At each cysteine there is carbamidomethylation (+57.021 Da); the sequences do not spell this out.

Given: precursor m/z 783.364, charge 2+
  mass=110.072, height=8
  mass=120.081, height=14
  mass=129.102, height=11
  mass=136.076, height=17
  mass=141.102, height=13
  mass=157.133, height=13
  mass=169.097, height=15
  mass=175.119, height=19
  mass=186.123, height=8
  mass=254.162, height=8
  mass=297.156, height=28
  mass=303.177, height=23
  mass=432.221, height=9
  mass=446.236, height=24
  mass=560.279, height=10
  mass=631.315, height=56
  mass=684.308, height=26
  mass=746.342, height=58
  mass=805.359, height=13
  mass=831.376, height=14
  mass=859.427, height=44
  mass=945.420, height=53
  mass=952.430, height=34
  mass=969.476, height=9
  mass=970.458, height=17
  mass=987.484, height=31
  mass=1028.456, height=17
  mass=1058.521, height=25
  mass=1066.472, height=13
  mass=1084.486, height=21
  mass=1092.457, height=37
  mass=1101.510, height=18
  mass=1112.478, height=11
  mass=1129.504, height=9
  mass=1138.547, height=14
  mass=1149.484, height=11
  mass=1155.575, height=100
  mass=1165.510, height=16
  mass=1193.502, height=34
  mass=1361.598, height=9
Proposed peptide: AIDSNIFCAQPSSR (confidence 60%)
Precursor neutral mass: 1564.713 Da
Annotated peaks: 175.119 y1, 446.236 y4, 805.359 y7, 952.430 y8, 157.133 a2, 120.081 Imm-F

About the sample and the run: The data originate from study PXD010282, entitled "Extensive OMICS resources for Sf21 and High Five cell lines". Species in the dataset: Spodoptera frugiperda and Trichoplusia ni. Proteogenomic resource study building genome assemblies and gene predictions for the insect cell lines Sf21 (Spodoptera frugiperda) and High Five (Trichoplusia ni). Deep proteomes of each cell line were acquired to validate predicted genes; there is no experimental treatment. Sample conditions: strain: Sf21; material: cells; extract: tryptic peptides, high pH reversed-phase prefractionated; method: MaxQuant Andromeda peak list, HCD FTMS. The digest was prepared with trypsin. Fragment m/z values are singly charged equivalents where a charge could be assigned, and as recorded otherwise.